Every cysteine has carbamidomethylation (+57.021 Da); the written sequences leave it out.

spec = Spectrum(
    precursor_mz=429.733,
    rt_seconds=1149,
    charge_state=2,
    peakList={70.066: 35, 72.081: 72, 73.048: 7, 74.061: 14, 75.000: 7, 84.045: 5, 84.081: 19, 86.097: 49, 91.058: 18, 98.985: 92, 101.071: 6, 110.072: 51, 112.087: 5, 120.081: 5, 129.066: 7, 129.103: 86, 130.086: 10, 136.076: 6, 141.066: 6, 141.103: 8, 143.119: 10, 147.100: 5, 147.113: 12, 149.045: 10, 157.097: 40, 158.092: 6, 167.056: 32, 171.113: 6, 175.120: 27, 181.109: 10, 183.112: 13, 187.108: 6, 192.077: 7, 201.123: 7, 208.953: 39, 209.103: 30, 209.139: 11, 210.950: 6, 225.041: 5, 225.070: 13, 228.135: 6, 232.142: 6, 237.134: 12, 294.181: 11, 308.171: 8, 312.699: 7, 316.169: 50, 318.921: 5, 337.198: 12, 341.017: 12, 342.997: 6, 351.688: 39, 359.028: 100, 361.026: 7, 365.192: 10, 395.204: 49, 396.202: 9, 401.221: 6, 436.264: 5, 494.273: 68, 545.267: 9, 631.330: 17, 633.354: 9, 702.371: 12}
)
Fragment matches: 175.120 y1 +R | 232.142 y2 +G | 395.204 y3 +Y | 494.273 y4 +V | 631.330 y5 +H | 316.169 y5^2 | 702.371 y6 +A | 351.688 y6^2 | 401.221 y7^2 +V | 157.097 b2 +GV | 228.135 b3 +A | 365.192 b4 +H | 158.092 y1-NH3 | 129.103 a2 | 337.198 a4 | 143.119 int VA-CO | 171.113 int VA | 181.109 int AH-CO | 209.103 int AH | 209.139 int HV-CO | 237.134 int HV | 308.171 int VAH | 72.081 Imm-V | 110.072 Imm-H | 112.087 Imm-R-NH3 | 136.076 Imm-Y
Top candidate: GVAHVYGR
Match confidence: 0.99
Other possibilities: n/a
Theoretical neutral mass: 857.4508 Da | Matched intensity: 51% | Bonds covered: 7 of 7 | Protein's organism: Streptomyces peucetius | Measured neutral mass: 857.451 Da | Residues the ladder does not order: none

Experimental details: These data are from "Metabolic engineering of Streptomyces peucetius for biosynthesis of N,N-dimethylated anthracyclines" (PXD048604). Taxon: Streptomyces peucetius subsp. caesius. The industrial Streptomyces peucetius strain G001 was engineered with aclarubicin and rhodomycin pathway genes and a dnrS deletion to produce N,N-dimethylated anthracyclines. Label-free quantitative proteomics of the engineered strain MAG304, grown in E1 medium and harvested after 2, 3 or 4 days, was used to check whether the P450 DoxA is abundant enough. Digest: trypsin. Setup: Q Exactive HF, HCD.